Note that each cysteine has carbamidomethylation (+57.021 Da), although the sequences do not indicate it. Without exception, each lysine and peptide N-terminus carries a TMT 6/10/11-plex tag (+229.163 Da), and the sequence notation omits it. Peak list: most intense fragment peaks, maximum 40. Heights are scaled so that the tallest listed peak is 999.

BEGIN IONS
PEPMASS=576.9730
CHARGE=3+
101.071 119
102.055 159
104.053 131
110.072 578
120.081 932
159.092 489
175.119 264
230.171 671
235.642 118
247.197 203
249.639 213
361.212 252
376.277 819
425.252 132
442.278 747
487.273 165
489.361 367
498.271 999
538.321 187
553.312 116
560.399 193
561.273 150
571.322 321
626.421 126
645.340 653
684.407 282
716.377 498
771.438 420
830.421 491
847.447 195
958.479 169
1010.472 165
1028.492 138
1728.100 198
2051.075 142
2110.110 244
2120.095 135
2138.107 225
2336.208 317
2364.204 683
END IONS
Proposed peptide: MHFANQSIEPLGR
Assignment confidence: 99%
Runners-up: nothing close
Monoisotopic mass: 1727.8980 Da
Error: -0.5 ppm
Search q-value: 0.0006
Source protein: Cilia- and flagella-associated protein 36 (CFAP36, Q96G28)
Location: 217-229
Neutral mass: 1727.897 Da
Matched peaks: 101.071 -> Q immonium, 102.055 -> E immonium, 104.053 -> M immonium, 110.072 -> H immonium, 120.081 -> F immonium, 175.119 -> y1, 230.171 -> whole tag, 249.639 -> b2++, 361.212 -> b1, 425.252 -> y4-NH3, 442.278 -> y4, 498.271 -> b2, 553.312 -> y5-H2O, 571.322 -> y5, 645.340 -> b3, 684.407 -> y6, 716.377 -> b4, 771.438 -> y7, 830.421 -> b5, 958.479 -> b6, 1028.492 -> b7-NH3

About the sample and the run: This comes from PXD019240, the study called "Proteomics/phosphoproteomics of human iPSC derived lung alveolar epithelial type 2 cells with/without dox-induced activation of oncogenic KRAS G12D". The sample was prepared from Homo sapiens. Sample details: strain: iPSC line with NKX2-1 GFP and SFTPC tdTomato reporters; material: iPSC-derived alveolar epithelial type 2 cells; genotype: doxycycline-inducible KRAS G12D in AAVS1; extract: whole proteome; tmt mix: doxycycline vs vehicle. The proteins had been digested by trypsin. Instrument for these spectra: Q Exactive HF-X. Note that fragments of known charge are reported as if singly charged.